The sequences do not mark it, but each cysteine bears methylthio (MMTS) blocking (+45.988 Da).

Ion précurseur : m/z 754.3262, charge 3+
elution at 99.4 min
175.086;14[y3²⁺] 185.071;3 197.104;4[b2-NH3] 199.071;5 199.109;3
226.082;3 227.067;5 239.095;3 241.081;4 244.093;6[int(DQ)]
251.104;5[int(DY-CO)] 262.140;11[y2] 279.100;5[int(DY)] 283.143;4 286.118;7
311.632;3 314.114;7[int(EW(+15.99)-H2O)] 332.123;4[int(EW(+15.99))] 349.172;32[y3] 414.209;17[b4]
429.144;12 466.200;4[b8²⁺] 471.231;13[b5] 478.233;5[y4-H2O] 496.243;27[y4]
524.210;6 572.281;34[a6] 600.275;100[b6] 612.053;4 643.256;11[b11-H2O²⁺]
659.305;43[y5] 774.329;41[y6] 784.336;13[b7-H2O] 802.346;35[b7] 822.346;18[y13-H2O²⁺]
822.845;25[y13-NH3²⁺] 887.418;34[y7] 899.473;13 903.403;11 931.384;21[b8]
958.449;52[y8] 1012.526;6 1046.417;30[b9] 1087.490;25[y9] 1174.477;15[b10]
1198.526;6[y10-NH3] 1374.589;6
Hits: {"GRAEGEW(+15.99)EDQEALDYFSDK": "90%"}
Chemical formula: C97H137N25O38
Precursor error: +0.5 ppm
Explained intensity: 87%
Cleavages seen: 14 of 18
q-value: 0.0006
Protein match: Bcl-2-associated transcription factor 1 (BCLAF1, Q9NYF8)
Residues: 369-387
Organism: Homo sapiens
Neutral mass: 2259.957 Da

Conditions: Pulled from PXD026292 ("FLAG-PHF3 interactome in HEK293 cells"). The sample analysed here came from Homo sapiens. Sample details: strain: HEK293T; material: cells (anti-FLAG immunoprecipitate); time: 48 h after transfection; extract: glycine eluate, trypsin digest. Peptides were generated by digestion with trypsin. The mass spectrometer used was Q Exactive, with HCD as the fragmentation method.